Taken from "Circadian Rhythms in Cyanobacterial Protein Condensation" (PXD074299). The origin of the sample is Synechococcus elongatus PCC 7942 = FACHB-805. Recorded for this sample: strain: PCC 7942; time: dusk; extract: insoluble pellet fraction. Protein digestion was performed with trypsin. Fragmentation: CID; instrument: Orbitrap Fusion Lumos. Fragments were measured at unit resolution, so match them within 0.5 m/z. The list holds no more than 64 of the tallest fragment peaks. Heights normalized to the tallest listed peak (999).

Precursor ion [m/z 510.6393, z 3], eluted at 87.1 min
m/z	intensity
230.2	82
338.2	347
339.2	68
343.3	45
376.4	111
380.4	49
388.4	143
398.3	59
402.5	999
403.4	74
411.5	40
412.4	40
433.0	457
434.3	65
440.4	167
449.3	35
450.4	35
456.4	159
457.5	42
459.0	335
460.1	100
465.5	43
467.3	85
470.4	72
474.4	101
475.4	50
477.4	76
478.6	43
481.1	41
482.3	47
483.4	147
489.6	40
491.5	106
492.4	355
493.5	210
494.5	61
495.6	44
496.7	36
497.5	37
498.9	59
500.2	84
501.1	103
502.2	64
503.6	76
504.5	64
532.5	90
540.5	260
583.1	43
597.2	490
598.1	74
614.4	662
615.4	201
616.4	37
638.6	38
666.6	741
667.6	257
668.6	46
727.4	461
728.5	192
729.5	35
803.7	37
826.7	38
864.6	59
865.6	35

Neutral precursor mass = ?
1528.896 Da, the result of (m/z minus 1.00728) times 3.

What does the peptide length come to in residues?
Length: 10 residues.

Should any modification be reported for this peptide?
Yes (a TMT 6/10/11-plex tag on the N-terminus).

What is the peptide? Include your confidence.
(+229.16)-LLPLHIFEYR [firm]

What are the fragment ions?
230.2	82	unassigned
338.2	347	y2
339.2	68	unassigned
343.3	45	b1
376.4	111	unassigned
380.4	49	unassigned
388.4	143	unassigned
398.3	59	unassigned
402.5	999	b5^2
403.4	74	unassigned
411.5	40	unassigned
412.4	40	unassigned
433.0	457	y6^2
434.3	65	unassigned
440.4	167	unassigned
449.3	35	y3-18
450.4	35	unassigned
456.4	159	b2
457.5	42	b2 M+1
459.0	335	b6^2
460.1	100	unassigned
465.5	43	unassigned
467.3	85	y3
470.4	72	unassigned
474.4	101	unassigned
475.4	50	unassigned
477.4	76	unassigned
478.6	43	unassigned
481.1	41	unassigned
482.3	47	unassigned
483.4	147	unassigned
489.6	40	unassigned
491.5	106	unassigned
492.4	355	unassigned
493.5	210	unassigned
494.5	61	unassigned
495.6	44	unassigned
496.7	36	unassigned
497.5	37	unassigned
498.9	59	unassigned
500.2	84	unassigned
501.1	103	unassigned
502.2	64	unassigned
503.6	76	unassigned
504.5	64	unassigned
532.5	90	b7^2
540.5	260	unassigned
583.1	43	unassigned
597.2	490	b8^2
598.1	74	unassigned
614.4	662	y4
615.4	201	y4 M+1
616.4	37	unassigned
638.6	38	unassigned
666.6	741	b4
667.6	257	b4 M+1
668.6	46	unassigned
727.4	461	y5
728.5	192	y5 M+1
729.5	35	unassigned
803.7	37	b5
826.7	38	unassigned
864.6	59	y6
865.6	35	y6 M+1

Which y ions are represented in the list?
y2, y3, y4, y5 and y6.